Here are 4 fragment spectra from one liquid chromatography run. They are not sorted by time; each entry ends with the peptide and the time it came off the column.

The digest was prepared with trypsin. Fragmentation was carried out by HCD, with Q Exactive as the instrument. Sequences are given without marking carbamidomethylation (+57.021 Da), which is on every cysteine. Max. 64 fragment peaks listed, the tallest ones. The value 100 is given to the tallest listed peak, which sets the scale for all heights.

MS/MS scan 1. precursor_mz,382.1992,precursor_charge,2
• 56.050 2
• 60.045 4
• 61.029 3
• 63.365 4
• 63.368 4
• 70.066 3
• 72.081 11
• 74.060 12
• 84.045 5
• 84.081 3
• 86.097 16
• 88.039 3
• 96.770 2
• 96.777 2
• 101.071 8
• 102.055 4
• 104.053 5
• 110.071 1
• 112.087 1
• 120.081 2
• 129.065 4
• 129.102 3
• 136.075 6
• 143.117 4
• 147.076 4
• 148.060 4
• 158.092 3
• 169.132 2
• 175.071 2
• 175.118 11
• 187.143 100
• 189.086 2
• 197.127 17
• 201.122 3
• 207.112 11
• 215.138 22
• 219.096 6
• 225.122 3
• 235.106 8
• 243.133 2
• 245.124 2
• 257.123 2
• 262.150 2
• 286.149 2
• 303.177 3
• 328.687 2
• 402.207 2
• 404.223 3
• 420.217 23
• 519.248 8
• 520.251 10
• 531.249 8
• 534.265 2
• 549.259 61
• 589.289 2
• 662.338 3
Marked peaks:
- 175.118: y1
- 262.150: y2
- 420.217: y4
- 549.259: y5
- 662.338: y6
- 215.138: b2
- 158.092: y1-NH3
- 245.124: y2-NH3
- 402.207: y4-H2O
- 531.249: y5-H2O
- 197.127: b2-H2O
- 74.060: a1
- 187.143: a2
- 189.086: TS internal
- 225.122: LE-H2O internal
- 243.133: LE internal
- 60.045: imm(S)
- 84.045: imm(E-H2O)
- 86.097: imm(L/I)
- 102.055: imm(E)
- 112.087: imm(R-NH3)
Suggested sequence: TLEGTSR (very strong, 99%)
tR = 48.3 min

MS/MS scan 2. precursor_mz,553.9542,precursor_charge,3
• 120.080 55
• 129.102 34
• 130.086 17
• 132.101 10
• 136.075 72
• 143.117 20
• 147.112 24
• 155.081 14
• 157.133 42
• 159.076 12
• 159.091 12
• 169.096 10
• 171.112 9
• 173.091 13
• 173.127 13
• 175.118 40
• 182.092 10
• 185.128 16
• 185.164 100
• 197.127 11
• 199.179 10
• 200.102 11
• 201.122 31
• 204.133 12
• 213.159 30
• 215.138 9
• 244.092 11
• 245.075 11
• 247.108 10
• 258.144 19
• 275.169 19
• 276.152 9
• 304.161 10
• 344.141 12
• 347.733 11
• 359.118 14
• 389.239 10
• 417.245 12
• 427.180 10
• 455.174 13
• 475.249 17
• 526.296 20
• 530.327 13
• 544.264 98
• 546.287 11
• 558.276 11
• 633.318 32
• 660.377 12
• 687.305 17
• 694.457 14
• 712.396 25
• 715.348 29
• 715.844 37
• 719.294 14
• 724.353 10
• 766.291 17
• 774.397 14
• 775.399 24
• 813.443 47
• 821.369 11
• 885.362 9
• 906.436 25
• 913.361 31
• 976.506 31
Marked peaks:
- 147.112: y1
- 276.152: y2
- 389.239: y3
- 526.296: y4
- 712.396: y6
- 813.443: y7
- 976.506: y8
- 724.353: y12++
- 213.159: b2
- 129.102: y1-H2O
- 130.086: y1-NH3
- 258.144: y2-H2O
- 715.348: y12-H2O++
- 715.844: y12-NH3++
- 185.164: a2
- 344.141: DDL internal
- 359.118: QDD internal
- 136.075: imm(Y)
Suggested sequence: LVQDDLYTSVHIEK (very strong, 99%)
tR = 140.7 min

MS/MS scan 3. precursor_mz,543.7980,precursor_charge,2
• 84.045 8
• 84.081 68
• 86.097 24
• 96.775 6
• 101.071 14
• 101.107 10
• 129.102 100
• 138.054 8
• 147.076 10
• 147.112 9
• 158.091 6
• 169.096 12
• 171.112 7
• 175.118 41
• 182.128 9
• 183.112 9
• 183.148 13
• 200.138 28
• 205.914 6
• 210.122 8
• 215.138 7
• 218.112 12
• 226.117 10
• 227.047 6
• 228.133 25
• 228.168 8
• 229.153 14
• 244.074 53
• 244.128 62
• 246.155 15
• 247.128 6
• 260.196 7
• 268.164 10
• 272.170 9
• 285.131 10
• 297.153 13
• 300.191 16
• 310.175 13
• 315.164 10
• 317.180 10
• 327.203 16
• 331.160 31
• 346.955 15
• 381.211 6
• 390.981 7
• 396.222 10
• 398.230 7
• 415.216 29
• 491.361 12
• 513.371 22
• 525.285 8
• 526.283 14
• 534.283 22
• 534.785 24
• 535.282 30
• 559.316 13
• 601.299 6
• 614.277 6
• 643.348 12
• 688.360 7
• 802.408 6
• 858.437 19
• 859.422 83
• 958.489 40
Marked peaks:
- 175.118: y1
- 559.316: y5
- 688.360: y6
- 802.408: y7
- 859.422: y8
- 958.489: y9
- 228.168: b2
- 158.091: y1-NH3
- 268.164: b3-NH3
- 101.107: a1
- 534.785: p-H2O++
- 535.282: p-NH3++
- 84.045: imm(E-H2O)
- 84.081: imm(K-NH3)
- 86.097: imm(L/I)
Suggested sequence: KVGNEALAER (very strong, 99%)
tR = 57.0 min

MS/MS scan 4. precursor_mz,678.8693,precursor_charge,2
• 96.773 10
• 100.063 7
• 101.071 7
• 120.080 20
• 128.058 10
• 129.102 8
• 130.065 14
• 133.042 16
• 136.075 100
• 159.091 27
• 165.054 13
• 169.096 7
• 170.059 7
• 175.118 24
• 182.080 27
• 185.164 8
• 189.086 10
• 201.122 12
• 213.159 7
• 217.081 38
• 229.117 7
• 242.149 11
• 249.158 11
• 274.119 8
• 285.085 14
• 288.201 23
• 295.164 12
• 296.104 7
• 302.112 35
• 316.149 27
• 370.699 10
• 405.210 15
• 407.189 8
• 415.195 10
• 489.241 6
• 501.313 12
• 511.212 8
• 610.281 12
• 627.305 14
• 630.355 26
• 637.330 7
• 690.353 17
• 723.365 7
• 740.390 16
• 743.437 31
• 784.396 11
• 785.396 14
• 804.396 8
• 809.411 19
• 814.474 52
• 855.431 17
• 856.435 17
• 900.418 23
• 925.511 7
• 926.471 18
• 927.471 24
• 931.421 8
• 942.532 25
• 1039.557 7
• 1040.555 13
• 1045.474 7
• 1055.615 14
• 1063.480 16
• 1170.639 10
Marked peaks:
- 175.118: y1
- 288.201: y2
- 501.313: y4
- 630.355: y5
- 743.437: y6
- 814.474: y7
- 942.532: y8
- 1055.615: y9
- 1170.639: y10
- 302.112: b2
- 415.195: b3
- 925.511: y8-NH3
- 274.119: a2
- 101.071: imm(Q)
- 159.091: imm(W)
Suggested sequence: WDLQAIEVNLR (strong, 90%)
Probably co-isolated: SEVLAAFYADLR, 2+, precursor 677.85. Ions: b2 217.081, b3 316.149, y5 637.330, y6 784.396, y7 855.431, y8 926.471, y9 1039.557
tR = 207.9 min